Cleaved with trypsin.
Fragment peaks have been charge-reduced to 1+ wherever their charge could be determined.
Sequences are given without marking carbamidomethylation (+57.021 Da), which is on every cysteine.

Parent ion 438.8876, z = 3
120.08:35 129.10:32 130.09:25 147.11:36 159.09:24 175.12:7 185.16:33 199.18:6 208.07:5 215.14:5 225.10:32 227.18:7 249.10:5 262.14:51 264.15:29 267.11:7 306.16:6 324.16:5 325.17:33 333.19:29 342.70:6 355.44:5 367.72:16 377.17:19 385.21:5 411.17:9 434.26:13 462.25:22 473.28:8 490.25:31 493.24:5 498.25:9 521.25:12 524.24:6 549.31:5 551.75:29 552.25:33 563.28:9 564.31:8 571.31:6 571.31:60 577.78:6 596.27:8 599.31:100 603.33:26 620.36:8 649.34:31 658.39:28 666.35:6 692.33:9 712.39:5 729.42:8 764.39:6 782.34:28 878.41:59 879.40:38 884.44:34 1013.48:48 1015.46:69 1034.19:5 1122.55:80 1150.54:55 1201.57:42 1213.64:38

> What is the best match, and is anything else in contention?
IVSHWETEWK
ID confidence: confident

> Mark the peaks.
147.11	y1
333.19	y2
563.28	y4
692.33	y5
878.41	y6
1015.46	y7
551.75	y8^2
1201.57	y9
129.10	y1-H2O
130.09	y1-NH3
1150.54	b9-H2O
185.16	a2
159.09	imm W

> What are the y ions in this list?
y1, y2, y4, y5, y6, y7, y8 and y9.